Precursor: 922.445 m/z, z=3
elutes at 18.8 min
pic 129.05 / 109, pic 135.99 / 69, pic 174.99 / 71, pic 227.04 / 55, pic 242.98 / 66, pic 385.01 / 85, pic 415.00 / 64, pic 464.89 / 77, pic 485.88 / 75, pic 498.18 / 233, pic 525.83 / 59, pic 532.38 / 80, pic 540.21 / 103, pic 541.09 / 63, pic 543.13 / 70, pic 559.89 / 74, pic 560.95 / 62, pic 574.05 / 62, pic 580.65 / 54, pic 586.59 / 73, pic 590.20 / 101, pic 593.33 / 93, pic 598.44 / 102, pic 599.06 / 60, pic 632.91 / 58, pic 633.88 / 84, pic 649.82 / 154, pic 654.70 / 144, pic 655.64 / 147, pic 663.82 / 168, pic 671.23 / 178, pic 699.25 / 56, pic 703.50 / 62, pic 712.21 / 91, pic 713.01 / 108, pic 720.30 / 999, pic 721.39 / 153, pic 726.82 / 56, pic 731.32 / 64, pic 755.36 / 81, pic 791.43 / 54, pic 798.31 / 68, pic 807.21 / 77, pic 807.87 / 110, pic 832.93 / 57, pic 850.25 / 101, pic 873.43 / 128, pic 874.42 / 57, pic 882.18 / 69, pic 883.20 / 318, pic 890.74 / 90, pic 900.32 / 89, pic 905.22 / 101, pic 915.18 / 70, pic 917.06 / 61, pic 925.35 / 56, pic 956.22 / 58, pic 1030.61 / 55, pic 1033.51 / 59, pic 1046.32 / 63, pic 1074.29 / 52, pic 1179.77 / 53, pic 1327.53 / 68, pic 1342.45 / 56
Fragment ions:
174.99 y1+
385.01 y3+
498.18 y4+
900.32 y8+
1342.45 y12+
720.30 y13++
415.00 b3+
543.13 b4+
671.23 b5+
663.82 b11++
712.21 b12++
1033.51 b18++
883.20 y8-NH3+
129.05 a1+
Candidate: REEQKPETTNLPPDDDAESDLPIR
Match probability: 90%
Also possible: none
PTMs: none
Matched intensity: 40%
Cleavages seen: 10 of 23
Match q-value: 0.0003
Source protein: LD06557p (mip40, Q7K159)
Observed mass: 2764.313 Da
Residues the ladder does not order: R1-E3, P6-L11, P13-D16, A17-E18, S19-D20, P22-I23

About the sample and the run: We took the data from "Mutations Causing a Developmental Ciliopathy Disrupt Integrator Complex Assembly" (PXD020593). The study covers Drosophila melanogaster and Homo sapiens. Conditions of this sample: strain: S2. Cleaved with trypsin. Spectra were acquired on Orbitrap Fusion. Fragment masses are of low resolution, good to about 0.5 m/z.